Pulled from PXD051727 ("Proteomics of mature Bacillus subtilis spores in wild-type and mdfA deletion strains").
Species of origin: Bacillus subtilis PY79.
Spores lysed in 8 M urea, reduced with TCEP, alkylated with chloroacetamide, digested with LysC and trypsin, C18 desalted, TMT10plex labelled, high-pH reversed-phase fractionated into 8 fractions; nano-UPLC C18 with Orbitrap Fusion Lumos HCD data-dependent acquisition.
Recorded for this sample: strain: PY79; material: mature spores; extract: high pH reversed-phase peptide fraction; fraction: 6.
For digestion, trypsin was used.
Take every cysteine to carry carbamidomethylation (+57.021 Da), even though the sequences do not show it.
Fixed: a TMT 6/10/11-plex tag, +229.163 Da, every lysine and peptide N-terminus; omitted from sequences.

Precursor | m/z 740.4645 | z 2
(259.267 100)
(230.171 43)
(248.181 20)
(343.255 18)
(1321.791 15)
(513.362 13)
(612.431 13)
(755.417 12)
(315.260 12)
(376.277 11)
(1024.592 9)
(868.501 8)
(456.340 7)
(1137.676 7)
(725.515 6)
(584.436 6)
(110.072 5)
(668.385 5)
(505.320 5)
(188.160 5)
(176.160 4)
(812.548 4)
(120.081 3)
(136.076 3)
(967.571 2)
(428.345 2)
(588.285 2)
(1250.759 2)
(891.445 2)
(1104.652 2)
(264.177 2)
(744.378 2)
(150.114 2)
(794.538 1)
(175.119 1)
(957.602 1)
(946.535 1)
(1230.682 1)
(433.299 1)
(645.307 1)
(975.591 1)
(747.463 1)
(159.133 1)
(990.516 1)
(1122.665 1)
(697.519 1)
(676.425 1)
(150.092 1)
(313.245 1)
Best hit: LIGVISYEK [99%]
Theoretical neutral mass: 1478.9114 Da; Precursor mass error: +2.0 ppm; Explained intensity: 52%; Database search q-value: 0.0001; Protein: UPF0157 protein YqkA (yqkA, P54564); Residues: 62-70; Protein's organism: Bacillus subtilis; Measured neutral mass: 1478.914 Da
Labelled peaks: 136.076 immonium Y, 230.171 tag ion, 315.260 a1, 343.255 b1, 376.277 y1, 428.345 a2, 456.340 b2, 505.320 y2, 513.362 b3, 584.436 a4, 612.431 b4, 668.385 y3, 697.519 a5, 725.515 b5, 755.417 y4, 794.538 b6-H2O, 812.548 b6, 868.501 y5, 957.602 b7-H2O, 967.571 y6, 1024.592 y7, 1104.652 b8, 1137.676 y8